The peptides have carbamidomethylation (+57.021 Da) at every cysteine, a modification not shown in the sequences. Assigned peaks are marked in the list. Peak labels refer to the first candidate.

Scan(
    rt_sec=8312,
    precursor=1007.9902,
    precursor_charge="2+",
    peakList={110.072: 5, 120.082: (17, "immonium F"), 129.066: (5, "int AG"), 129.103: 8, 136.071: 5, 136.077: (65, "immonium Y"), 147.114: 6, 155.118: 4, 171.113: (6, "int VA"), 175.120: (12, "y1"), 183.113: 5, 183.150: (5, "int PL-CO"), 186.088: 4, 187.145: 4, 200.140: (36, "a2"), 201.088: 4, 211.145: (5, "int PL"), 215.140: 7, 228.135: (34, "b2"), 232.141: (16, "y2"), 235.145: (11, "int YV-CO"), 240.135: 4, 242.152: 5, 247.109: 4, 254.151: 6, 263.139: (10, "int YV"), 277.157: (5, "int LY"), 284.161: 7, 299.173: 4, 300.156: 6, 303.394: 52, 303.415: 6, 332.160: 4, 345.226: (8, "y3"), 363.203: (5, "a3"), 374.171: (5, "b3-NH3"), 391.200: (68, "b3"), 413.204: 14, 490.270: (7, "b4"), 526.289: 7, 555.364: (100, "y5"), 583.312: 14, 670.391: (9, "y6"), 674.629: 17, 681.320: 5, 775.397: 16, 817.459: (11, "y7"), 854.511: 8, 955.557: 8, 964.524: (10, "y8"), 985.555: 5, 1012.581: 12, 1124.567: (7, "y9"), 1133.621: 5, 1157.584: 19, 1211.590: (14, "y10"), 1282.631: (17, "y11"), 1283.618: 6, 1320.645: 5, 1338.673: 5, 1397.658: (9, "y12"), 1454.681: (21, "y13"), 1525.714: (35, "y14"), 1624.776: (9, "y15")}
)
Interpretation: NLYVAGDASCFFDPLLGR
How sure: 99%
Chemical formula: C91H135N23O27S | Calculated mass: 2013.9618 Da | Mass error: +2.0 ppm | Share of listed intensity explained: 65% | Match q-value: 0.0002 | Observed mass: 2013.966 Da

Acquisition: The material is from Drosophila melanogaster. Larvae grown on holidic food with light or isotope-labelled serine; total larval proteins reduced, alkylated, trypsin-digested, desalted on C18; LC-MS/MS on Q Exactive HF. Protease used: trypsin. How were the ions fragmented? By HCD.